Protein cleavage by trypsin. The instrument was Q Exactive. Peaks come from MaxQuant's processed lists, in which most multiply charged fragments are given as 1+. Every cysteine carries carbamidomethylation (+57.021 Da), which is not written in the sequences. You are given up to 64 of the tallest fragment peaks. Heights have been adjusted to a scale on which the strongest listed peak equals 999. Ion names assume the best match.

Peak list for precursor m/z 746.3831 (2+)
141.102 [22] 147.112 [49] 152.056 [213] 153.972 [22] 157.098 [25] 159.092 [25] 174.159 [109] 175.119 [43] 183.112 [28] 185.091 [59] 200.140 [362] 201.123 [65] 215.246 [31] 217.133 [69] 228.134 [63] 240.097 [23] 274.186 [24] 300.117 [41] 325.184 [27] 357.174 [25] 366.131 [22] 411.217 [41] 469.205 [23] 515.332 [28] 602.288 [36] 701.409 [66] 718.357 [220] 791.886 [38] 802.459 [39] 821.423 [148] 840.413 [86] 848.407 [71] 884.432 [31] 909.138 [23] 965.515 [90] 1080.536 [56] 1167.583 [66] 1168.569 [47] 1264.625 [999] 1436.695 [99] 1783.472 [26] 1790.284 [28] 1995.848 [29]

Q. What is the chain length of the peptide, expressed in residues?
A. Number of residues: 12.

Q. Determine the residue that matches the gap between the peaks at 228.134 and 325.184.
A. Peak-to-peak difference 97.050; matches proline (P), residue mass 97.053.

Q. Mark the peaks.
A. 175.12 = y1, 274.19 = y2, 515.33 = y4, 701.41 = y5, 802.46 = y6, 965.52 = y7, 1080.54 = y8, 1167.58 = y9, 1264.63 = y10, 228.13 = b2, 325.18 = b3, 200.14 = a2, 157.10 = int PS-CO, 185.09 = int PS, 300.12 = int PSD, 366.13 = int SDY, 159.09 = Imm-W

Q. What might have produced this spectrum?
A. NLPSDYTWQIVR
Reliability: very high
Could also be: none